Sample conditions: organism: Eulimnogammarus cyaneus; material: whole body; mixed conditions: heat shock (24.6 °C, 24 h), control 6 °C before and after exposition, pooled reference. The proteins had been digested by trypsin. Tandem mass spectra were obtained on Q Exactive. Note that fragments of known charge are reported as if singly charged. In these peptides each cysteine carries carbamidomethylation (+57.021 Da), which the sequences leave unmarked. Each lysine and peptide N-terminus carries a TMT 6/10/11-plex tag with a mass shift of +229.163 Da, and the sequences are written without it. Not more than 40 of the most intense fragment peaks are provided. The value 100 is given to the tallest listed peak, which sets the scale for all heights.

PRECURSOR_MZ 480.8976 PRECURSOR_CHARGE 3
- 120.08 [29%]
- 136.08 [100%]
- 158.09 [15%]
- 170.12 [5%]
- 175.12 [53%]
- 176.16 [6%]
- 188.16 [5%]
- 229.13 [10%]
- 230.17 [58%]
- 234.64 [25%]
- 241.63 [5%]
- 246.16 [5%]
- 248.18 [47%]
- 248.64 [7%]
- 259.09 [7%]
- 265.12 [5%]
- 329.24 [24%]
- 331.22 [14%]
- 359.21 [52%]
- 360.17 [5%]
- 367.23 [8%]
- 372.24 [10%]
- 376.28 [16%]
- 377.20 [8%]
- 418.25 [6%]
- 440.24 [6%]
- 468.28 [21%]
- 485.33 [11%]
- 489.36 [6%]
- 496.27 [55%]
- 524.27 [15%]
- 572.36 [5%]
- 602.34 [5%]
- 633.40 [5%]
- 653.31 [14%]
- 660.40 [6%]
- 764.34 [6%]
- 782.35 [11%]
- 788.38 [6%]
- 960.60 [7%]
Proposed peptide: EHYEEFMAR (confident, 99%)
Modified residues: only the fixed ones
Molecular formula: C61[13C]4H94N15[15N]O19S
Theoretical neutral mass: 1439.6706 Da
Precursor mass error: +0.2 ppm
Explained intensity: 69%
Backbone bonds with an ion: 8 of 8
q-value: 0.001
Fragment annotation: 136.08 (immonium Y) | 230.17 (cleaved tag) | 496.27 (b2) | 175.12 (y1) | 359.21 (b1) | 120.08 (immonium F) | 468.28 (a2) | 524.27 (y4) | 158.09 (y1-NH3) | 331.22 (a1) | 653.31 (y5) | 782.35 (y6) | 229.13 (y2-NH3) | 377.20 (y3) | 248.64 (b2(2+)) | 259.09 (internal EE) | 764.34 (y6-H2O) | 788.38 (b4) | 360.17 (y3-NH3) | 246.16 (y2)